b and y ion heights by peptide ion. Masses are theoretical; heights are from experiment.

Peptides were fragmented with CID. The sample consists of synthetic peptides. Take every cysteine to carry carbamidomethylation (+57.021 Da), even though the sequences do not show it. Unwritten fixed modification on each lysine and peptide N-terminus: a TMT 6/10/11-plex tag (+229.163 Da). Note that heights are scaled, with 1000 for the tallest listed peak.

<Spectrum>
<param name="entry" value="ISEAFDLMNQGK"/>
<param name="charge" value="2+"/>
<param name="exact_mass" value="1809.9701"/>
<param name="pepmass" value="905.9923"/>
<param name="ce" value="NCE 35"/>
<mass>343.254 376.276 430.286 433.297 559.329 561.356 630.366 675.399 777.434 806.439 892.461 919.523 1005.545 1034.550 1136.586 1181.619 1250.629 1252.656 1378.687 1381.698 1435.709 1468.730</mass>
<intensity>190 140 120 240 410 160 330 390 240 350 890 1000 300 320 210 280 150 370 150 100 90 470</intensity>
<assignment>"b1" "y1" "b2" "y2" "b3" "y3" "b4" "y4" "b5" "y5" "b6" "y6" "b7" "y7" "b8" "y8" "b9" "y9" "b10" "y10" "b11" "y11"</assignment>
</Spectrum>

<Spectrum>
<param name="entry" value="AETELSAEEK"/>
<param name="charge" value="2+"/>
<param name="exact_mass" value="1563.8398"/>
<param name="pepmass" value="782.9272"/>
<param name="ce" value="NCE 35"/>
<mass>301.207 376.276 430.250 505.318 531.298 632.827 634.361 660.340 705.398 773.424 792.430 860.456 905.514 931.493 1034.557 1060.536 1135.604 1189.579 1264.647</mass>
<intensity>190 481 519 671 253 240 380 1000 684 747 532 443 772 240 279 519 557 430 228</intensity>
<assignment>"b1" "y1" "b2" "y2" "b3" "y9^2+" "y3" "b4" "y4" "b5" "y5" "b6" "y6" "b7" "y7" "b8" "y8" "b9" "y9"</assignment>
</Spectrum>

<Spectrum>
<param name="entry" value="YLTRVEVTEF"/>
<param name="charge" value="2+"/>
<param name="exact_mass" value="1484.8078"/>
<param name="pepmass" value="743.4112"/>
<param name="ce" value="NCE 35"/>
<mass>393.234 396.177 495.245 496.292 506.318 545.827 596.350 607.365 624.288 660.872 763.466 862.535 879.457 980.505 991.577 1090.646 1093.589 1191.693 1320.736</mass>
<intensity>120 20 20 420 110 160 230 70 50 1000 30 20 50 110 110 110 210 50 30</intensity>
<assignment>"b1" "y3" "y4" "b6^2+" "b2" "b7^2+" "b8^2+" "b3" "y5" "b9^2+" "b4" "b5" "y7" "y8" "b6" "b7" "y9" "b8" "b9"</assignment>
</Spectrum>

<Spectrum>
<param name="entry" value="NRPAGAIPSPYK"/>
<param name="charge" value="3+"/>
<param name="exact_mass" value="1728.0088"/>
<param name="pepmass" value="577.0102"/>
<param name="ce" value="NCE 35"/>
<mass>250.661 270.173 318.700 334.706 344.213 362.216 363.216 376.276 398.735 410.742 455.277 467.284 500.314 503.803 531.313 539.339 547.319 566.832 595.846 636.392 668.404 677.377 693.409 723.424 725.426 796.463 820.477 909.547 933.561 1093.632 1229.709</mass>
<intensity>30 10 800 20 10 90 60 420 510 180 630 20 60 280 20 420 740 170 20 1000 20 50 30 300 50 180 840 690 20 60 20</intensity>
<assignment>"b2^2+" "y2^2+" "y3^2+" "b4^2+" "b1" "y4^2+" "b5^2+" "y1" "b6^2+" "y5^2+" "b7^2+" "y6^2+" "b2" "b8^2+" "y8^2+" "y2" "b9^2+" "y9^2+" "b10^2+" "y3" "b4" "b11^2+" "y11^2+" "y4" "b5" "b6" "y5" "b7" "y6" "b9" "y10"</assignment>
</Spectrum>

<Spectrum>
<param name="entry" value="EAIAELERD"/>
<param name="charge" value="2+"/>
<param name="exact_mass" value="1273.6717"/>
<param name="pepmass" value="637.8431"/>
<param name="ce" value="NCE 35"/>
<mass>290.146 359.213 430.250 532.273 543.334 571.324 614.371 732.352 743.414 845.436 856.498 916.473 985.540</mass>
<intensity>100 200 200 500 300 1000 300 200 800 400 300 300 300</intensity>
<assignment>"y2" "b1" "b2" "y4" "b3" "b8^2+" "b4" "y6" "b5" "y7" "b6" "y8" "b7"</assignment>
</Spectrum>

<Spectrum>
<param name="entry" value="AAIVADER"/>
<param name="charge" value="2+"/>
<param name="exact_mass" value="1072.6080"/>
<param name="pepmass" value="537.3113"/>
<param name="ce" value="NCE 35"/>
<mass>175.119 245.616 301.207 304.162 372.244 485.328 584.397 589.294 655.434 702.378 770.461 773.415 899.504</mass>
<intensity>100 10 30 870 50 90 90 20 50 20 1000 40 60</intensity>
<assignment>"y1" "y4^2+" "b1" "y2" "b2" "b3" "b4" "y5" "b5" "y6" "b6" "y7" "b7"</assignment>
</Spectrum>

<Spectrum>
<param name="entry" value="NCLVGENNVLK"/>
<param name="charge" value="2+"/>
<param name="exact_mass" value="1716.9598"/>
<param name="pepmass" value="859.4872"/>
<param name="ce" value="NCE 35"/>
<mass>344.213 376.276 473.282 489.360 501.793 504.244 588.428 617.328 687.884 702.471 716.396 773.418 816.514 902.460 945.557 1002.578 1101.646 1130.546 1214.731 1229.615 1342.699 1374.761</mass>
<intensity>143 714 29 500 100 271 157 457 29 157 700 186 514 200 114 1000 428 214 129 286 357 157</intensity>
<assignment>"b1" "y1" "y6^2+" "y2" "y7^2+" "b2" "y3" "b3" "y10^2+" "y4" "b4" "b5" "y5" "b6" "y6" "y7" "y8" "b8" "y9" "b9" "b10" "y10"</assignment>
</Spectrum>

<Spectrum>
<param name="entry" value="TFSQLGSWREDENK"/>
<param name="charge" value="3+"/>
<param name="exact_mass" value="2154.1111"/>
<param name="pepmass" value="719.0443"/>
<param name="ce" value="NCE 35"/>
<mass>331.218 376.276 478.286 490.319 510.270 565.318 603.309 619.361 646.825 675.336 693.377 711.372 731.878 734.388 768.886 795.907 806.461 833.407 839.423 863.431 890.429 912.958 950.514 1136.594 1292.695 1536.764</mass>
<intensity>80 90 50 200 20 60 60 440 160 170 170 30 60 140 1000 40 130 280 190 260 170 340 120 30 10 20</intensity>
<assignment>"b1" "y1" "b2" "y2" "y6^2+" "b3" "y7^2+" "y3" "y8^2+" "y9^2+" "b4" "b10^2+" "y10^2+" "y4" "b11^2+" "y11^2+" "b5" "b12^2+" "y12^2+" "y5" "b13^2+" "y13^2+" "b7" "b8" "b9" "b11"</assignment>
</Spectrum>

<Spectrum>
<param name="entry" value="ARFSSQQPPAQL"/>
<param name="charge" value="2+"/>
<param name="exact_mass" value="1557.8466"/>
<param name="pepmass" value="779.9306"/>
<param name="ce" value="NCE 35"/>
<mass>260.160 428.250 453.753 457.308 517.783 525.303 566.309 604.377 614.835 650.354 653.362 691.409 714.383 906.500 1034.558 1131.611 1258.654 1299.701</mass>
<intensity>10 50 20 20 160 780 220 10 80 190 10 30 470 130 1000 30 10 70</intensity>
<assignment>"y2" "y4" "b6^2+" "b2" "b7^2+" "y5" "b8^2+" "b3" "b9^2+" "b10^2+" "y6" "b4" "b11^2+" "b6" "b7" "b8" "y11" "b10"</assignment>
</Spectrum>

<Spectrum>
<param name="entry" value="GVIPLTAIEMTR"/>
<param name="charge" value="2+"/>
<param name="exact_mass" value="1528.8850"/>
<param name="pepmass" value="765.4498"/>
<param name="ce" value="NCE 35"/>
<mass>287.192 386.260 407.207 499.344 536.250 649.334 709.481 720.371 810.529 821.419 881.566 934.503 994.650 1031.555 1123.692 1144.639 1243.708 1254.733 1355.781</mass>
<intensity>160 480 100 510 20 20 70 50 60 50 130 30 90 1000 140 230 50 30 30</intensity>
<assignment>"b1" "b2" "y3" "b3" "y4" "y5" "b5" "y6" "b6" "y7" "b7" "y8" "b8" "y9" "b9" "y10" "y11" "b10" "b11"</assignment>
</Spectrum>